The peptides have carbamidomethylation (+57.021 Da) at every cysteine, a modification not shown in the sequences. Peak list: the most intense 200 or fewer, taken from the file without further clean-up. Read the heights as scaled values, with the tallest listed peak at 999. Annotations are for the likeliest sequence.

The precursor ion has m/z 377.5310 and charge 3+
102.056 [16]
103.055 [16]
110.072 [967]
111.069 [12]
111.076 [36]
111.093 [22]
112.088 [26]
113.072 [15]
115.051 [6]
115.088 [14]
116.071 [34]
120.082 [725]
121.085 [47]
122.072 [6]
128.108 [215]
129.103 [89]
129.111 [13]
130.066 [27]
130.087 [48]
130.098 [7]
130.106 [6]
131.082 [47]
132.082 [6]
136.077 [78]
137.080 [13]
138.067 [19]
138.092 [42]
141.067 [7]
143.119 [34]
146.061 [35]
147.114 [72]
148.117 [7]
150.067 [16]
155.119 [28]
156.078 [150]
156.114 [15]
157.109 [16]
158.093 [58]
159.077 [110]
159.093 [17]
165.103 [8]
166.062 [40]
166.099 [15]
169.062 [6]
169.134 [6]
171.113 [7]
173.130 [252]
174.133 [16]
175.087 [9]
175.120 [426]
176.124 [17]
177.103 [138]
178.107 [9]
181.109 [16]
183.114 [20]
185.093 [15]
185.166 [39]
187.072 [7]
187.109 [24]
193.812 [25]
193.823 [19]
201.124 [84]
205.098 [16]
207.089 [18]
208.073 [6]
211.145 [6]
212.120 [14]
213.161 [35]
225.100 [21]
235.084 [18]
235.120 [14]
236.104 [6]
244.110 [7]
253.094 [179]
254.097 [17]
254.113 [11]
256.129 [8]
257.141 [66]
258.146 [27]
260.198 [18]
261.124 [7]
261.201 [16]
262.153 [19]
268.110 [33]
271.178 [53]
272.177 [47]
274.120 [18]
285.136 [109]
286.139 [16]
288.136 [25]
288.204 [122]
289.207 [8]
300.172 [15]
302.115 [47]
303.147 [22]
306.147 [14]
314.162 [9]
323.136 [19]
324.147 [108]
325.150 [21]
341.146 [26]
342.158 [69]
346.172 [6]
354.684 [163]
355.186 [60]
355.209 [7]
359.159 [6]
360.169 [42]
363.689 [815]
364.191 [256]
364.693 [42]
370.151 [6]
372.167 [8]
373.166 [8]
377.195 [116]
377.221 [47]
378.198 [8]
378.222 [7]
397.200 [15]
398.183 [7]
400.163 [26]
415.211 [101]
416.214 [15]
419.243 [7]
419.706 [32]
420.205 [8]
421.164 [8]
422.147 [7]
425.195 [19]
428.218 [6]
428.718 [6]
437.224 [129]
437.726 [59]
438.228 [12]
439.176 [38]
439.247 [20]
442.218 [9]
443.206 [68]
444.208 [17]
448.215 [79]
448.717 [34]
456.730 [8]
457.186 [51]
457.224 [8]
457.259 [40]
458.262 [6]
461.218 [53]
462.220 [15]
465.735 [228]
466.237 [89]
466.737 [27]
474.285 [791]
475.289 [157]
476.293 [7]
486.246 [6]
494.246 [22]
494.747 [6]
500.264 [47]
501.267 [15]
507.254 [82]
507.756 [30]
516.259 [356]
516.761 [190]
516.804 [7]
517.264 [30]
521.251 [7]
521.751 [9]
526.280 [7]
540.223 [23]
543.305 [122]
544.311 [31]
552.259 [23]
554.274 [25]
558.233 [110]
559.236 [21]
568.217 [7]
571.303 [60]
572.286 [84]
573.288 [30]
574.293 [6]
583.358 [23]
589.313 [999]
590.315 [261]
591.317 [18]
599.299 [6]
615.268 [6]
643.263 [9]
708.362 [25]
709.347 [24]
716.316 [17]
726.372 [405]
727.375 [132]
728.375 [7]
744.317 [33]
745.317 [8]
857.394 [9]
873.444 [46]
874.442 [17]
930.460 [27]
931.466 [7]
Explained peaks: 110.07 (imm H), 111.08 (imm H iso1), 112.09 (imm R-NH3), 120.08 (imm F), 121.09 (imm F iso1), 131.08 (internal-TG-CO), 141.07 (internal-TG-H2O), 157.11 (y1-H2O), 158.09 (y1-NH3), 159.08 (internal-TG), 159.09 (imm W), 173.13 (a2), 174.13 (a2 iso1), 175.12 (y1), 176.12 (y1 iso1), 177.10 (internal-GF-CO), 178.11 (internal-GF-CO iso1), 183.11 (b2-H2O), 201.12 (b2), 205.10 (internal-GF), 225.10 (internal-HN(+0.98)-CO), 253.09 (internal-HN(+0.98)), 254.10 (internal-HN(+0.98) iso1), 257.14 (internal-FH-CO), 258.15 (internal-FH-CO iso1), 271.18 (y2-NH3), 272.18 (internal-WI-CO), 274.12 (internal-N(+0.98)W-CO), 285.14 (internal-FH), 286.14 (internal-FH iso1), 288.14 (internal-TGF-H2O), 288.20 (y2), 289.21 (y2 iso1), 300.17 (internal-WI), 302.12 (internal-N(+0.98)W), 306.15 (internal-TGF), 342.16 (internal-GFH), 363.69 (y5++), 364.19 (y5++ iso1), 364.69 (y5++ iso2), 400.16 (internal-FHN(+0.98)), 437.22 (y6++), 437.73 (y6++ iso1), 438.23 (y6++ iso2), 439.18 (internal-HN(+0.98)W), 443.21 (internal-TGFH), 444.21 (internal-TGFH iso1), 457.19 (internal-GFHN(+0.98)), 457.22 (y7-NH3++), 457.26 (y3-NH3), 458.26 (y3-NH3 iso1), 465.74 (y7++), 466.24 (y7++ iso1), 466.74 (y7++ iso2), 474.29 (y3), 475.29 (y3 iso1), 476.29 (y3 iso2), 507.25 (y8-H2O++), 507.76 (y8-H2O++ iso1), 516.26 (y8++), 516.76 (y8++ iso1), 517.26 (y8++ iso2), 552.26 (internal-HN(+0.98)WI), 571.30 (y4-H2O), 572.29 (y4-NH3), 573.29 (y4-NH3 iso1), 574.29 (y4-NH3 iso2), 589.31 (y4), 590.32 (y4 iso1), 591.32 (y4 iso2), 709.35 (y5-NH3), 726.37 (y5), 727.38 (y5 iso1), 728.38 (y5 iso2), 873.44 (y6), 874.44 (y6 iso1), 930.46 (y7), 931.47 (y7 iso1)
Sequence: VTGFHN(+0.98)WIR - very strong
Mods: deamidation on N6; Molecular formula: C53H75N15O13; Error: +3.8 ppm; Cleavages seen: 8 of 8; Source protein: Uridylate-specific endoribonuclease (ENDOU, P21128); Location: 296-304; Observed mass: 1129.571 Da; Order taken from the database: none

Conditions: The sample was obtained from Homo sapiens. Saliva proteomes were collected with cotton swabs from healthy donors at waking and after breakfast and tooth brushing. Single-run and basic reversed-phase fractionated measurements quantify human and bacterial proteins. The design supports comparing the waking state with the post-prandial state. Recorded for this sample: material: saliva; clinical group: healthy; fraction: 5. Digestion was done with trypsin. Ion dissociation was performed by HCD.